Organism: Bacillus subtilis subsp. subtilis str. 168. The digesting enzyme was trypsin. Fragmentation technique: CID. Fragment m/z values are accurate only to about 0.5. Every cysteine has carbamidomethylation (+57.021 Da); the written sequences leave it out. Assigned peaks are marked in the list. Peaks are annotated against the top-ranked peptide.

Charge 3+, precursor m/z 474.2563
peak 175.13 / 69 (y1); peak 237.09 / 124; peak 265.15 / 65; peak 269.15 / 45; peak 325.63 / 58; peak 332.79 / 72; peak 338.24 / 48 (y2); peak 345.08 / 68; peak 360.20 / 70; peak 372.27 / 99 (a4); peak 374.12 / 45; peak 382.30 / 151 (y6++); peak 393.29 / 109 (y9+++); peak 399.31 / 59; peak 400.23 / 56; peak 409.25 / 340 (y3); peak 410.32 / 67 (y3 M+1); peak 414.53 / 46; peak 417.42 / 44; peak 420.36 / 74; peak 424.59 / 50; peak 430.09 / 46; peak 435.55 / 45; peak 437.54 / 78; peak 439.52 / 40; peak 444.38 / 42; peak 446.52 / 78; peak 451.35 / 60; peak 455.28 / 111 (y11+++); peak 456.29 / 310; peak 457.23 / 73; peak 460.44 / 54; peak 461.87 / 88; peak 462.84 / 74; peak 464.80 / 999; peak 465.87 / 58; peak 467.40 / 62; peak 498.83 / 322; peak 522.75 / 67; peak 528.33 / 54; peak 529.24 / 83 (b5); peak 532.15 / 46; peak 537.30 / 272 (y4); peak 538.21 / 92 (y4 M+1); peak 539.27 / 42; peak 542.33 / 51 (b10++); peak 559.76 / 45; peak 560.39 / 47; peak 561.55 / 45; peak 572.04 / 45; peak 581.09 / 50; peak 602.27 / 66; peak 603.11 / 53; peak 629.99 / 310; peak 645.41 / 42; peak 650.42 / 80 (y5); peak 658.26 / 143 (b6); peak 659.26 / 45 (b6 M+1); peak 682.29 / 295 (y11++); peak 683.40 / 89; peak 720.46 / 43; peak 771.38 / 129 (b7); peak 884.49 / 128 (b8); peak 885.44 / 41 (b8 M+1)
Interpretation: GADREELLKAYR [very strong]
Modified residues: none | Chemical formula: C61H101N19O20 | Error: +0.0 ppm | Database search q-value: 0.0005 | From protein: UPF0223 protein YktA (yktA, Q45497) | Protein positions: 33-44 | Species: Bacillus subtilis | Neutral mass: 1419.747 Da | Order not shown by the fragments: A2-D3, R4-E5